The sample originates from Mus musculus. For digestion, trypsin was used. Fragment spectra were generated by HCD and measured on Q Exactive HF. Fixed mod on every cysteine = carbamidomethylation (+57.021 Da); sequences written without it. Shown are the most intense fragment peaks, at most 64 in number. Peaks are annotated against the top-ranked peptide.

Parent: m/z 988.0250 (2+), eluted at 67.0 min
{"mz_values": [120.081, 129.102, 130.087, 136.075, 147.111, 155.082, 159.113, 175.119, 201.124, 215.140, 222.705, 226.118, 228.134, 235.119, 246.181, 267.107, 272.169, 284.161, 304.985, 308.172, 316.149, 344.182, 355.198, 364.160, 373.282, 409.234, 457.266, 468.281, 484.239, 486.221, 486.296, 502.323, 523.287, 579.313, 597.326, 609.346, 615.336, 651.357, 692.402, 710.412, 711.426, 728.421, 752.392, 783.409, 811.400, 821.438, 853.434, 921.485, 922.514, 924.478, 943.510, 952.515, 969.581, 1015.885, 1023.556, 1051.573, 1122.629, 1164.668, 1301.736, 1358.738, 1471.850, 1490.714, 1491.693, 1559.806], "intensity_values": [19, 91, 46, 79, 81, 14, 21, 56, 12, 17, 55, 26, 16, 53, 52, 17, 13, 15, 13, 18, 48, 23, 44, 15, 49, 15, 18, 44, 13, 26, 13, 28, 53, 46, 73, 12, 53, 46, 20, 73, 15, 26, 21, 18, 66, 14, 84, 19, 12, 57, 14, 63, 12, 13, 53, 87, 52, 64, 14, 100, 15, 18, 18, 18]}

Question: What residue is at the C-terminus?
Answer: It is lysine (K).

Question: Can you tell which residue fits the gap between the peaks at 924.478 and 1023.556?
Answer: The residue mass of valine (V) is 99.068, which matches the gap of 99.078.

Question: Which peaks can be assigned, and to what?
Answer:
y1 +K 147.111
y2 +V 246.181
y5 +GGY 523.287
y6 +Q 651.357
y7 +T 752.392
y8 +T 853.434
y9 +V 952.515
y10 +V 1051.573
y11 +L 1164.668
y12 +H 1301.736
y13 +G 1358.738
y14 +L 1471.850
b3 +SDI 316.149
b8 811.400
b9 +L 924.478
b10 +V 1023.556
b11 +V 1122.629
y1-H2O 129.102
y1-NH3 130.087
y16-H2O++ 821.438
b5-H2O 486.221
internal-IS 201.124
internal-TL 215.140
internal-LGH 308.172
imm Y 136.075

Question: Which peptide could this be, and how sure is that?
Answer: SDISTLGHLVVTTQGGYVK (98%)

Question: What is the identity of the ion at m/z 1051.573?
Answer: m/z 1051.573 represents y10, namely the last 10 residues (VVTTQGGYVK), charge 1+.

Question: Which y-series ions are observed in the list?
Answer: y1, y2, y5, y6, y7, y8, y9, y10, y11, y12, y13 and y14.

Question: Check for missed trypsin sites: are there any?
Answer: None.